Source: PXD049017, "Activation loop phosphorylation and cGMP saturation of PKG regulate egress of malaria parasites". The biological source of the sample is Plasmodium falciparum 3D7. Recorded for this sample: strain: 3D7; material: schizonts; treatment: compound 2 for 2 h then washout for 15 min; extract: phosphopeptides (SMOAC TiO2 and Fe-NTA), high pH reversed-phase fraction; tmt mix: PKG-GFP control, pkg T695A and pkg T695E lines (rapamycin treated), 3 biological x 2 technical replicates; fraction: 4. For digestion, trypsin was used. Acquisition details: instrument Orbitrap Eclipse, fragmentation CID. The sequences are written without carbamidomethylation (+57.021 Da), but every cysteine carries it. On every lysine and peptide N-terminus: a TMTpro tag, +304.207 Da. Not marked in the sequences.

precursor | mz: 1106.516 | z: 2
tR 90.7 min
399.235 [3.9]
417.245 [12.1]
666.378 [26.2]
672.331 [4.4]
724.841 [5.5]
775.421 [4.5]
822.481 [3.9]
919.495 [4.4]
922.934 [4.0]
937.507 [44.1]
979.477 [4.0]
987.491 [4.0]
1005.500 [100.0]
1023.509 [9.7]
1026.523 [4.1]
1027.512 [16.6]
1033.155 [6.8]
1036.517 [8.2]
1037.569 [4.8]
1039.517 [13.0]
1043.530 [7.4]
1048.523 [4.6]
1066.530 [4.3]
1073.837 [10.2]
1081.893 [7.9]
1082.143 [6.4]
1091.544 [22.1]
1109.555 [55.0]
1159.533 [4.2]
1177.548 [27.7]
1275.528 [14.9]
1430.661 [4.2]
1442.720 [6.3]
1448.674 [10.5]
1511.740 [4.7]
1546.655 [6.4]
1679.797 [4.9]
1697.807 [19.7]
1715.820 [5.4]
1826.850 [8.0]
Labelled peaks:
ion	m/z
y(3) +ELR	417.245
y(11)	1275.528
y(13) +RD	1546.655
b(3) +VFD	666.378
b(4) +R	822.481
b(5) +D	937.507
b(7) +GD	1109.555
b(10) +GYI	1442.720
y(3)-H2O	399.235
y(6)-H3PO4	672.331
y(9)-H3PO4	1005.500
y(11)-H3PO4	1177.548
y(13)-H3PO4	1448.674
y(13)-H3PO4++	724.841
b(5)-H2O	919.495
b(7)-H2O	1091.544
b(11)-H3PO4	1511.740
b(13)-H3PO4	1697.807
b(14)-H3PO4	1826.850
Hits:
  VFDRDGDGYIS[Phospho]ADELR	99%
Modifications: phosphorylation on S11; Theoretical neutral mass: 2211.0170 Da; Intensity explained: 73%; Backbone bonds with an ion: 6 of 15; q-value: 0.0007; From protein: Calmodulin (CAM, P62203); Order not shown by the fragments: V1-D3, G6-D7, G8-I10, S11-D13, E14-R16